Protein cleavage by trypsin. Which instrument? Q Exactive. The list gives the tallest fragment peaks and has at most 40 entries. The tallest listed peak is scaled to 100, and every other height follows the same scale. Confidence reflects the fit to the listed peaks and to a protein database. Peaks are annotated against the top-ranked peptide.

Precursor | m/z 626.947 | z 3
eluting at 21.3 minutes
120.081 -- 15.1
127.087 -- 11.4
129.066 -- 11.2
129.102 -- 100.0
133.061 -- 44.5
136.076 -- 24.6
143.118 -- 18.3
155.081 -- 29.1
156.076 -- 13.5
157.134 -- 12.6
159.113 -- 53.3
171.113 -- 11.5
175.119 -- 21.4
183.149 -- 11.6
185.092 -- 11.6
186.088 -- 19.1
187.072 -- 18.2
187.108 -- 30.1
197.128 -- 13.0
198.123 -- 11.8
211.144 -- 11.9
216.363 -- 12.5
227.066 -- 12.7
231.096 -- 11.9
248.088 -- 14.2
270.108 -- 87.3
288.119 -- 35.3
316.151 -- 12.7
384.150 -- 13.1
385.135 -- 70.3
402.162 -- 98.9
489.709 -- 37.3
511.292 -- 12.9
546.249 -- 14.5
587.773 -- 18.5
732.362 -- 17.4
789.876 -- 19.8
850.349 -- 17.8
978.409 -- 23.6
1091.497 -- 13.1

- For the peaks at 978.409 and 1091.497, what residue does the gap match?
  The gap amounts to 113.088; the matching residue is leucine or isoleucine (L/I) at residue mass 113.084.

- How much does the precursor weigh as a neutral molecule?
  In daltons, 1877.819, from (m/z − 1.00728) × 3.

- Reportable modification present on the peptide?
  No modification to report.

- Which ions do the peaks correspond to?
  133.061 -> y(1), 248.088 -> y(2), 402.162 -> y(4), 187.108 -> b(2), 316.151 -> b(3), 850.349 -> b(7), 978.409 -> b(8), 489.709 -> b(8)^2, 1091.497 -> b(9), 546.249 -> b(9)^2, 384.150 -> y(4)-H2O, 385.135 -> y(4)-NH3, 587.773 -> b(10)-H2O^2, 159.113 -> a(2), 127.087 -> internal PG-CO, 155.081 -> internal PG, 187.072 -> internal EG, 197.128 -> internal VP, 231.096 -> internal TE, 270.108 -> internal PGD, 288.119 -> internal TEG

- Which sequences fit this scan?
  SVEMHHEQLTEGVPGDN (confidence 99%)